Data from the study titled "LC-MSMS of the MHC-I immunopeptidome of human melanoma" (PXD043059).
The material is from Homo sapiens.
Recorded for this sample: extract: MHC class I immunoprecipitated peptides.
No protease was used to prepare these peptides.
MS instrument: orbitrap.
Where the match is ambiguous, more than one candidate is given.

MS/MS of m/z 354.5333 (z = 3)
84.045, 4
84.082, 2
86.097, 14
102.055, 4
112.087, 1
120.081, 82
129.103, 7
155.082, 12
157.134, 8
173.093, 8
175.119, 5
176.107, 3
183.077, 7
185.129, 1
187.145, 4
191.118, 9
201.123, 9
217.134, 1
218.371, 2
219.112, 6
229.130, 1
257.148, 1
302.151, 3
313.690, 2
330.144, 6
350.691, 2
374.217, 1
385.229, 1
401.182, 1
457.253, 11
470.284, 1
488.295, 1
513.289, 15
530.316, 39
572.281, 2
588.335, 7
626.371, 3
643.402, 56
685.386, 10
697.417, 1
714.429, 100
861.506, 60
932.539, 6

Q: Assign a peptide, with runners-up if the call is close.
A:
1. EAFAIGARAR, 99%

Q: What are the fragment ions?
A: {"y1 +R": 175.119, "y5": 530.316, "y6 +I": 643.402, "y7 +A": 714.429, "y8 +F": 861.506, "y9 +A": 932.539, "y2-17": 229.130, "y3-17": 385.229, "y5-17": 513.289, "y5-17^2": 257.148, "y6-17": 626.371, "y6-17^2": 313.690, "y7-17": 697.417, "b2-18": 183.077, "b3-18": 330.144, "b4-18": 401.182, "a1": 102.055, "a2": 173.093, "int(AI-28)": 157.134, "int(AI)": 185.129, "int(AF-28)": 191.118, "int(AF)": 219.112, "immonium E-18": 84.045, "immonium L/I": 86.097, "immonium R-17": 112.087, "immonium F": 120.081}